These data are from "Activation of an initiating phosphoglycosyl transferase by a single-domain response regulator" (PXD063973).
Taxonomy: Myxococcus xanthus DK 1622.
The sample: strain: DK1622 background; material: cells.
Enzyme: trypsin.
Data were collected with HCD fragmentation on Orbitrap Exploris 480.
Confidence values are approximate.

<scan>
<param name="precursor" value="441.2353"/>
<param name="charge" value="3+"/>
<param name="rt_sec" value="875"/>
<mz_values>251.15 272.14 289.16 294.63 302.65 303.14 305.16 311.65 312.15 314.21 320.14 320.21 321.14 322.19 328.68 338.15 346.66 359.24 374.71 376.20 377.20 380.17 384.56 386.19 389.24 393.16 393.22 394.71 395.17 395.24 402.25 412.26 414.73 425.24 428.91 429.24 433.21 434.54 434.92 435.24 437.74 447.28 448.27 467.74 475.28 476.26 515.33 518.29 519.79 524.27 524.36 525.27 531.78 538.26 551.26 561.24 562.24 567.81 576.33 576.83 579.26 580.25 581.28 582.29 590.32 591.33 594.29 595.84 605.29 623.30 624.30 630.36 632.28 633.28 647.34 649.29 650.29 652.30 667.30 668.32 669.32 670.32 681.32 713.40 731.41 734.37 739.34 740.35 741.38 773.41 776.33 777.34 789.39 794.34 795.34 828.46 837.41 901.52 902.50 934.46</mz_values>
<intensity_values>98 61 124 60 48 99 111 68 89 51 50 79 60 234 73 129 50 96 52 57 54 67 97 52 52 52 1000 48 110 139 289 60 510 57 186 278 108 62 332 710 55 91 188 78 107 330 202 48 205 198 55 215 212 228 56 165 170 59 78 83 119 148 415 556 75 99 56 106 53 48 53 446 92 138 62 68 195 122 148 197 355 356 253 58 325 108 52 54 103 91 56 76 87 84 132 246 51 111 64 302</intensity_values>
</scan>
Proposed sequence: MKKPGIESFER (confidence 85%)
Elemental formula: C58H96N16O17S
Theoretical neutral mass: 1320.6860 Da
Mass error: -1.5 ppm
Matched intensity: 8%
Protein match: Radical SAM domain protein (MXAN_5510, Q1D120)
Residues: 483-493
Species: Myxococcus xanthus
Observed mass: 1320.684 Da
Stretches of unproven order: G5-I6, S8-R11
Identified fragments: 467.74 = y8 2+ | 531.78 = y9 2+ | 538.26 = y4 | 595.84 = y10 2+ | 649.29 = y5-H2O | 667.30 = y5 | 837.41 = y7 | 934.46 = y8
Further peaks fit a co-eluting peptide: AEHGPSASGMAFR [z=3] - 322.19 = y2 | 338.15 = b3 | 393.22 = y3 | 395.17 = b4 | 524.27 = y4 | 581.28 = y5 | 650.29 = b7 | 668.32 = y6 | 794.34 = b9